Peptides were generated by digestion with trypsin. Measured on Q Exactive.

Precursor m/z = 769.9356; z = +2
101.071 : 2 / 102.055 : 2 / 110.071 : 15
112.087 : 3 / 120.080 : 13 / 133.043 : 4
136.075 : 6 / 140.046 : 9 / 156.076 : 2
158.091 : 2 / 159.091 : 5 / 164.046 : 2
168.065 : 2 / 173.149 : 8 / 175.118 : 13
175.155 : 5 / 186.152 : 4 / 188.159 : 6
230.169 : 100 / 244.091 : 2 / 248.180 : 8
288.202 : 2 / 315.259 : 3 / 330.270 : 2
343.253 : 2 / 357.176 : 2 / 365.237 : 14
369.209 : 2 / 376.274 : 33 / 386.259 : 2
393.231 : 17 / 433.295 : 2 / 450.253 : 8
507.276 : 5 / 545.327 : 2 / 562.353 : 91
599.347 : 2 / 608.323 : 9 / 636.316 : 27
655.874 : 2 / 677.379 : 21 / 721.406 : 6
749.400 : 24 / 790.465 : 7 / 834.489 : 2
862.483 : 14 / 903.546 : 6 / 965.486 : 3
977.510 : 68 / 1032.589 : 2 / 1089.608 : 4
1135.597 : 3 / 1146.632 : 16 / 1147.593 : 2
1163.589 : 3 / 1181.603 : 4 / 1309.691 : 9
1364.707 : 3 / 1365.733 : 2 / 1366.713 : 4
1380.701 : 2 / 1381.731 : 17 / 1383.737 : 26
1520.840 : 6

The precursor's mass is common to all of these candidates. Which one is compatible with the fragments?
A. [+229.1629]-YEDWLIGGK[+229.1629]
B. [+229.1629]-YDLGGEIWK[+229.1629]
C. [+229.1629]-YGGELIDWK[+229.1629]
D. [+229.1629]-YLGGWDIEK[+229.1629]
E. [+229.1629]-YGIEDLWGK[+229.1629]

It's C: [+229.1629]-YGGELIDWK[+229.1629]. b and y ion matches: 5 for A, 6 for B, 16 for C, 4 for D and 7 for E.

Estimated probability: 0.99
What each peak is: 102.06 (imm E), 136.08 (imm Y), 159.09 (imm W), 230.17 (cleaved tag), 244.09 (internal GGE), 357.18 (internal GGEL), 365.24 (a1), 376.27 (y1), 393.23 (b1), 450.25 (b2), 507.28 (b3), 545.33 (y2-17), 562.35 (y2), 608.32 (a4), 636.32 (b4), 677.38 (y3), 721.41 (a5), 749.40 (b5), 790.47 (y4), 834.49 (a6), 862.48 (b6), 903.55 (y5), 977.51 (b7), 1032.59 (y6), 1089.61 (y7), 1135.60 (a8), 1146.63 (y8), 1163.59 (b8)